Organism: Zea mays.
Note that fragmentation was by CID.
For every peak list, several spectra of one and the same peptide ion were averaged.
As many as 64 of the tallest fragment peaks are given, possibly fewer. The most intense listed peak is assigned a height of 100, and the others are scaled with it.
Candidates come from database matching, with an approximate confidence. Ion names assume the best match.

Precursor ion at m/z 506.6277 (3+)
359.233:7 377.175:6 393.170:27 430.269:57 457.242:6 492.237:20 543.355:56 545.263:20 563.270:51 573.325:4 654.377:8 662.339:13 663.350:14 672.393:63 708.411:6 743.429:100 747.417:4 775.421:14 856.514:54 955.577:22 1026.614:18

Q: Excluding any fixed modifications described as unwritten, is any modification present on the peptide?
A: No, none.

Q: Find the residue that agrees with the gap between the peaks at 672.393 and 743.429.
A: Delta = 71.036; match: alanine (A) (residue mass 71.037).

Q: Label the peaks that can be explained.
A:
ion	m/z
y3	359.23
y4	430.27
y5	543.36
y6	672.39
y7	743.43
y8	856.51
y9	955.58
y10	1026.61
b4	393.17
b5	492.24
b6	563.27
b7	662.34
b8	775.42
y6-H2O	654.38
b6-H2O	545.26
a8	747.42

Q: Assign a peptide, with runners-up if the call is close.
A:
1. SYAAVAVLAEIAALR	0.99

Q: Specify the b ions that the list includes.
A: b4, b5, b6, b7 and b8.

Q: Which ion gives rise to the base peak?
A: m/z 743.429 = y7; the last 7 residues (AEIAALR), charge 1+.

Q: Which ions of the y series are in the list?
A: y3, y4, y5, y6, y7, y8, y9 and y10.

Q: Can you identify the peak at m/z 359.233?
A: Ion: y3. m/z: 359.233. Corresponds to the last 3 residues (ALR), charge 1+.